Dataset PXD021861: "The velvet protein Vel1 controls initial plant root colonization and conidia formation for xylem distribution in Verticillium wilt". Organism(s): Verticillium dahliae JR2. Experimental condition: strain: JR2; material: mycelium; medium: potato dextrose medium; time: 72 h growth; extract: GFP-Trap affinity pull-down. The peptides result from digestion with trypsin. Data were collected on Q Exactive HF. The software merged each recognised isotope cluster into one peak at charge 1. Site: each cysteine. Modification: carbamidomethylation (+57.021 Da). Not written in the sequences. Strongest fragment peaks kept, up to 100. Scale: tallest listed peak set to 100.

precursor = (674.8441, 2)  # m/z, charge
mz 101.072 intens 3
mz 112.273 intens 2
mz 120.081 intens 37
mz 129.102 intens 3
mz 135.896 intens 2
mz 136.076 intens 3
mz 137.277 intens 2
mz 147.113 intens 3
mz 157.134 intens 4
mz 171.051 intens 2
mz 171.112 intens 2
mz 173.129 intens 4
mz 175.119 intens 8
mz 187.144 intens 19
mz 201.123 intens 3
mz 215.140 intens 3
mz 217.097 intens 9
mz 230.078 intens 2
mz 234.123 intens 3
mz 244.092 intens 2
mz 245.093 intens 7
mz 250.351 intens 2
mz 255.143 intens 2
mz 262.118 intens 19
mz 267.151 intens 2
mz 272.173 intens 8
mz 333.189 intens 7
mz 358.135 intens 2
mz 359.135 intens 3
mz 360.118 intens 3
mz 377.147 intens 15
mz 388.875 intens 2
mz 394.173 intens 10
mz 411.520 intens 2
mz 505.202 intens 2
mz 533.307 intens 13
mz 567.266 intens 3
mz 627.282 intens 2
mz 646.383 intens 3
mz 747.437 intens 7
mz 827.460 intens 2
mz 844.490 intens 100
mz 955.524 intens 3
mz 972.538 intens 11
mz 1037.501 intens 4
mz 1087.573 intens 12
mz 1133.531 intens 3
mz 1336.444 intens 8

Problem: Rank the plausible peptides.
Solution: FNDQPTITVGTR
How sure: 99%
Next best: -

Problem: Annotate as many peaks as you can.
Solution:
- 175.119: y1
- 333.189: y3
- 533.307: y5
- 646.383: y6
- 747.437: y7
- 844.490: y8
- 972.538: y9
- 1087.573: y10
- 262.118: b2
- 377.147: b3
- 505.202: b4
- 827.460: y8-NH3
- 955.524: y9-NH3
- 245.093: b2-NH3
- 359.135: b3-H2O
- 360.118: b3-NH3
- 234.123: a2
- 173.129: TV-CO internal
- 187.144: TI-CO internal
- 201.123: TV internal
- 215.140: TI internal
- 230.078: ND internal
- 244.092: DQ internal
- 358.135: NDQ internal
- 101.072: Q immonium
- 120.081: F immonium

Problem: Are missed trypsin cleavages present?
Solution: Zero missed sites.

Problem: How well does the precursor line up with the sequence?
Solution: The m/z calculates to 674.8464, so the error is -3.4 ppm.

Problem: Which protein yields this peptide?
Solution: Extracellular serine-rich protein (BJF96_g8808, A0A2J8BSZ6), residues 613 to 624.

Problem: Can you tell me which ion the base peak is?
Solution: The peak at m/z 844.490 is the ion y8, which here means the last 8 residues (PTITVGTR), charge 1+.